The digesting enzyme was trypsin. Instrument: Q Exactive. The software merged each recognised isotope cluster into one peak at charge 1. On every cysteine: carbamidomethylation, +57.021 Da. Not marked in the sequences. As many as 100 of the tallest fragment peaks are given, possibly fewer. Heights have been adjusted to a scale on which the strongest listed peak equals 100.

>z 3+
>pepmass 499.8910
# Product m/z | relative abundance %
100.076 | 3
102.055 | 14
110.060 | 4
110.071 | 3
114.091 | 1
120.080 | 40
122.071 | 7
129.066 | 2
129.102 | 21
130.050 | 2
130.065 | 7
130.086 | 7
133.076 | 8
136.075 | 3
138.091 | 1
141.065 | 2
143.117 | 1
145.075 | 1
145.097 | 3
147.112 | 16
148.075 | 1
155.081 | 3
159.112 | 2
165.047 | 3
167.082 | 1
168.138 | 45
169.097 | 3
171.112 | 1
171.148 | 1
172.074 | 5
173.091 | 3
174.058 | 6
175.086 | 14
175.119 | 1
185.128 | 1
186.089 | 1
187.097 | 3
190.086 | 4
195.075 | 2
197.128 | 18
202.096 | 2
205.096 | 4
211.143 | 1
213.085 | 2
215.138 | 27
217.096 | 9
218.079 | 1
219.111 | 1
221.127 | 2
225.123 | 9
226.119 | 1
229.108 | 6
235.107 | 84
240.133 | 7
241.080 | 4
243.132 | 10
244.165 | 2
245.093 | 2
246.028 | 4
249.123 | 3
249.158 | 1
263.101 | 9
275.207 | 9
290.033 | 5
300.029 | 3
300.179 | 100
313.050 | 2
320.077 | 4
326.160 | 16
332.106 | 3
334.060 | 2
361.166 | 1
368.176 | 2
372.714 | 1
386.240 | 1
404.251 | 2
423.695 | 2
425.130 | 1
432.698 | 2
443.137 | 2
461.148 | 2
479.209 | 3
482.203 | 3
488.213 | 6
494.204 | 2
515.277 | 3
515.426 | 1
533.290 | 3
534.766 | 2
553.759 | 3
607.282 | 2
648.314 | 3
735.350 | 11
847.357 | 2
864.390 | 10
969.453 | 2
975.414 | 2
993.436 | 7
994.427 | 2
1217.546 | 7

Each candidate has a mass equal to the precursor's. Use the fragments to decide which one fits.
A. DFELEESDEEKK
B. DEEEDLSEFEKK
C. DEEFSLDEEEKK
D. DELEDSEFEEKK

A: DFELEESDEEKK.

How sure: 99%
Marked peaks:
147.112,y1
275.207,y2
404.251,y3
533.290,y4
648.314,y5
735.350,y6
368.176,y6++
864.390,y7
432.698,y7++
993.436,y8
553.759,y9++
263.101,b2
129.102,y1-H2O
130.086,y1-NH3
386.240,y3-H2O
515.277,y4-H2O
847.357,y7-NH3
423.695,y7-H2O++
975.414,y8-H2O
488.213,y8-H2O++
1217.546,y10-H2O
245.093,b2-H2O
235.107,a2
332.106,internal ESD
461.148,internal EESD
102.055,immonium E
120.080,immonium F